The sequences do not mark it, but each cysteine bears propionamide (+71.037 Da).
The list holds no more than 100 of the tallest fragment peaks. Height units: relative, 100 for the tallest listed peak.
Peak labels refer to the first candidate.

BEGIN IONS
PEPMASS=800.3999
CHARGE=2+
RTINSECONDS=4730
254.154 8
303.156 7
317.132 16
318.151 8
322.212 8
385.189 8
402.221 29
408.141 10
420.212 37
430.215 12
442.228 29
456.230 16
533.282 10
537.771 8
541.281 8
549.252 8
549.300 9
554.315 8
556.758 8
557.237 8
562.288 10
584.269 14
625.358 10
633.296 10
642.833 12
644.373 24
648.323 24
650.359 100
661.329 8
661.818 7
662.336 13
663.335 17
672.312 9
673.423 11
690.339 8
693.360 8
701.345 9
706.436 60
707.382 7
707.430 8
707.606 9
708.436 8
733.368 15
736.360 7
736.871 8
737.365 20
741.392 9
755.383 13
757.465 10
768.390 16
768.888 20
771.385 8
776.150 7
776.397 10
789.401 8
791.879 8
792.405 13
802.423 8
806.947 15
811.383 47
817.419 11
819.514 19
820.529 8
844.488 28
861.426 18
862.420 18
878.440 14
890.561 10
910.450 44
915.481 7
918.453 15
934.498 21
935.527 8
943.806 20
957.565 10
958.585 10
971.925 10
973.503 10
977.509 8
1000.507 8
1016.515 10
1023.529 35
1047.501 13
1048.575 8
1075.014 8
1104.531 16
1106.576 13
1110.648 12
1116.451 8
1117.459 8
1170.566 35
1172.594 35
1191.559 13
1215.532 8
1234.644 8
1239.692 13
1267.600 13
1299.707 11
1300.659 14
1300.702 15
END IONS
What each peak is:
ion	m/z
y4	420.212
y5	533.282
y6	648.323
y7	811.383
y8	910.450
y9	1023.529
y10	1170.566
y13^2	736.360
b4	317.132
b5	430.215
b7	690.339
b8	789.401
y10-CH4SO	1106.576
y12-NH3^2	662.336
b7-H2O	672.312
b8-H2O	771.385
p-CH4SO^2	768.390
p-NH3^2	791.879
p-CH4SO^2+i	768.888
Potential peptides:
1. GAMGIM[Oxidation]LVYDITN[Deamidated]GK, 95%
Modified residues: oxidation on M6 and deamidation on N13
Mass error: +10.5 ppm
Share of listed intensity explained: 25%
Bonds covered: 9 of 14
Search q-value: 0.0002

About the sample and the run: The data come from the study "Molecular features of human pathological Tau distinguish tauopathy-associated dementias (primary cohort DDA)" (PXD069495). The origin of the sample is Homo sapiens. The sample: material: cerebral cortex; clinical group: chronic traumatic encephalopathy; extract: sarkosyl-insoluble fraction. Digestion was done with trypsin. The instrument used was timsTOF Pro.